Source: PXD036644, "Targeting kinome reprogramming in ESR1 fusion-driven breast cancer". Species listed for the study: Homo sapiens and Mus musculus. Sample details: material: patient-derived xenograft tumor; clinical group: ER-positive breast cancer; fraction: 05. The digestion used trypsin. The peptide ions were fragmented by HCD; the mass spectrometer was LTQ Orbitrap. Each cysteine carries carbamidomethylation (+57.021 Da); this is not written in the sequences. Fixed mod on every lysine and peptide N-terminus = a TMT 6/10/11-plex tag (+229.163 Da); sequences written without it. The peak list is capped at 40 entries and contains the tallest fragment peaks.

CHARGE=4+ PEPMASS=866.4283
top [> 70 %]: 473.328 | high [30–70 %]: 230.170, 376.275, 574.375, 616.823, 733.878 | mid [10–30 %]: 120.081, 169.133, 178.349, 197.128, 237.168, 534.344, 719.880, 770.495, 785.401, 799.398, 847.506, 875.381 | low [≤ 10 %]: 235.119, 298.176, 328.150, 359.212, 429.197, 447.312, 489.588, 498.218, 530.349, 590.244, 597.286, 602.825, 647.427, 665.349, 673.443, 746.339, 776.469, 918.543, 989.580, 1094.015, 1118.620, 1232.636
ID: EEEEEKPHMPTEFDFDDEPVTPK (0.99)
Mods: only the fixed ones | Formula: C145[13C]12H235N30[15N]3O52S | Precursor error: +1.4 ppm | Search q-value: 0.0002 | Taxon: Homo sapiens | Measured neutral mass: 3461.684 Da | Order not shown by the fragments: P10-D14, F15-E18
Annotation: 376.275 -> y1, 473.328 -> y2, 237.168 -> y2²⁺, 574.375 -> y3, 673.443 -> y4, 770.495 -> y5, 359.212 -> b1, 746.339 -> b4, 875.381 -> b5, 1232.636 -> b6, 616.823 -> b6²⁺, 665.349 -> b7²⁺, 733.878 -> b8²⁺, 489.588 -> b8³⁺, 799.398 -> b9²⁺, 1094.015 -> b14²⁺, 169.133 -> internal PV-CO, 197.128 -> internal PV, 235.119 -> internal PH, 298.176 -> internal PVT, 328.150 -> internal PTE, 590.244 -> internal PTEFD, 120.081 -> imm(F), 230.170 -> intact tag